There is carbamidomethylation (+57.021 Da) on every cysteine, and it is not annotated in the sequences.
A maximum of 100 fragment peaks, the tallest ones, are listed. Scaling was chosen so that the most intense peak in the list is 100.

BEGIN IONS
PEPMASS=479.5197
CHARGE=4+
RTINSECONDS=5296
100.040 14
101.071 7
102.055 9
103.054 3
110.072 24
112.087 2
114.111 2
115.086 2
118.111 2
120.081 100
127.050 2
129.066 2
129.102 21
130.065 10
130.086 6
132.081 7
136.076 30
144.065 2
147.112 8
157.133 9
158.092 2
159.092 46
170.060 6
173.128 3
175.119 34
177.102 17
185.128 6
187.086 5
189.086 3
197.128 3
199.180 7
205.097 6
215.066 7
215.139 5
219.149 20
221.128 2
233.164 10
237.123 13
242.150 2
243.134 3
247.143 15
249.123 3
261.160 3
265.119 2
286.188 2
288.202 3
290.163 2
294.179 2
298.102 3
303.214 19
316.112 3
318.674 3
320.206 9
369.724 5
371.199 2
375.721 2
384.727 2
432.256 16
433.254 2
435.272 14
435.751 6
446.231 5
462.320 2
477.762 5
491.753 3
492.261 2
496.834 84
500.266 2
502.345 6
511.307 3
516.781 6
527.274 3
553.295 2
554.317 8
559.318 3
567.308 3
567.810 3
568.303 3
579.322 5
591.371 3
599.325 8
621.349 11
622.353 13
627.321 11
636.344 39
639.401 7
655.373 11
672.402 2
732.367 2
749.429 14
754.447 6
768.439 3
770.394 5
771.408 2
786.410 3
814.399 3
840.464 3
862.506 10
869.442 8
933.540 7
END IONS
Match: [Acetyl]-GDTFIRHIALLGFEKR 99%
Monoisotopic mass: 1914.0476 Da
Mass error: +1.1 ppm
Explained intensity: 39%
Cleavages seen: 13 of 15
Observed mass: 1914.050 Da
Interpreted peaks: 100.040 -> b1; 102.055 -> imm. E; 110.072 -> imm. H; 112.087 -> imm. R-17; 120.081 -> imm. F; 158.092 -> y1-17; 175.119 -> y1; 215.066 -> b2; 286.188 -> y2-17; 290.163 -> y4^2; 298.102 -> b3-18; 303.214 -> y2; 316.112 -> b3; 318.674 -> y5^2; 432.256 -> y3; 435.272 -> int HIAL; 491.753 -> b8^2; 527.274 -> b9^2; 554.317 -> int FIRH; 579.322 -> y4; 636.344 -> y5; 732.367 -> b6; 749.429 -> y6; 862.506 -> y7; 869.442 -> b7; 933.540 -> y8

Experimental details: This one is from Homo sapiens. Conditions of this sample: material: colon tissue; method: LC-MS/MS, Q Exactive HF. Digestion protease: trypsin. Fragmentation | HCD.